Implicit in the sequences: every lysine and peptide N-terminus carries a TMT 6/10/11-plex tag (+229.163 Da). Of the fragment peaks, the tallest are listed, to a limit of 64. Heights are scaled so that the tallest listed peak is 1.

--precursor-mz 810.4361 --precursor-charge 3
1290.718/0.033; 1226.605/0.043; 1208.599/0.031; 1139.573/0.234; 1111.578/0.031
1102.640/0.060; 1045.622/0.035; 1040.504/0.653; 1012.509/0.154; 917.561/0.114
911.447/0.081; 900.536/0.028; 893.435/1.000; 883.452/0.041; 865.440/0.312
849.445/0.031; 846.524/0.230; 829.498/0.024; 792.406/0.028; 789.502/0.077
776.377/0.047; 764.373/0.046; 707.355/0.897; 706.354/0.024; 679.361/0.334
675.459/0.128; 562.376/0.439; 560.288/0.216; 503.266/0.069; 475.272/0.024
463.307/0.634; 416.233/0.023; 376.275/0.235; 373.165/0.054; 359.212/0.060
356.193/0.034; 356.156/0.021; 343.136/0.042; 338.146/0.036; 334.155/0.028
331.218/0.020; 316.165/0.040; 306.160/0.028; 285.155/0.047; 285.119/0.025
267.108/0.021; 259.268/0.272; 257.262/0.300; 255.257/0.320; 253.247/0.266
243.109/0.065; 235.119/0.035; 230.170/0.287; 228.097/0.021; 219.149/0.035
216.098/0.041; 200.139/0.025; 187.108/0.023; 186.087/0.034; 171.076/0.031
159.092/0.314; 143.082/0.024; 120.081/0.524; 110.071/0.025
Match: EGSGFWFVSTGGAAGNLVSK
Assignment confidence: 0.99
Alternative assignments: none found
Formula: C105[13C]8H171N25[15N]2O32
Theoretical neutral mass: 2428.2793 Da
Protein match: Uncharacterized protein (KIW84_051073, A0A9D5ADD6)
Species: Pisum sativum
Neutral mass: 2428.286 Da
Order not shown by the fragments: G12-A13
Peak annotations:
1290.718/0.033 y12+; 1226.605/0.043 b9+; 1208.599/0.031 b9-H2O+; 1139.573/0.234 b8+; 1111.578/0.031 a8+
1102.640/0.060 y10+; 1045.622/0.035 y9+; 1040.504/0.653 b7+; 1012.509/0.154 a7+; 917.561/0.114 y7+
911.447/0.081 unknown; 900.536/0.028 y7-NH3+; 893.435/1.000 b6+; 883.452/0.041 unknown; 865.440/0.312 a6+
849.445/0.031 unknown; 846.524/0.230 y6+; 829.498/0.024 y6-NH3+; 792.406/0.028 unknown; 789.502/0.077 y5+
776.377/0.047 unknown; 764.373/0.046 unknown; 707.355/0.897 b5+; 706.354/0.024 unknown; 679.361/0.334 a5+
675.459/0.128 y4+; 562.376/0.439 y3+; 560.288/0.216 b4+; 503.266/0.069 b3+; 475.272/0.024 a3+
463.307/0.634 y2+; 416.233/0.023 b2+; 376.275/0.235 y1+; 373.165/0.054 unknown; 359.212/0.060 b1+
356.193/0.034 AGNL internal; 356.156/0.021 unknown; 343.136/0.042 unknown; 338.146/0.036 unknown; 334.155/0.028 FW internal
331.218/0.020 a1+; 316.165/0.040 unknown; 306.160/0.028 FW-CO internal; 285.155/0.047 GNL internal; 285.119/0.025 unknown
267.108/0.021 unknown; 259.268/0.272 unknown; 257.262/0.300 unknown; 255.257/0.320 unknown; 253.247/0.266 unknown
243.109/0.065 AGN internal; 235.119/0.035 unknown; 230.170/0.287 whole tag; 228.097/0.021 unknown; 219.149/0.035 unknown
216.098/0.041 TGG internal; 200.139/0.025 unknown; 187.108/0.023 VS internal; 186.087/0.034 GGA internal; 171.076/0.031 unknown
159.092/0.314 Imm-W; 143.082/0.024 AA internal; 120.081/0.524 Imm-F; 110.071/0.025 unknown

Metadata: This sample is of Lathyrus oleraceus subsp. oleraceus origin. Conditions of this sample: material: seed protein isolate. Protein digestion was performed with trypsin. Instrument = Q Exactive.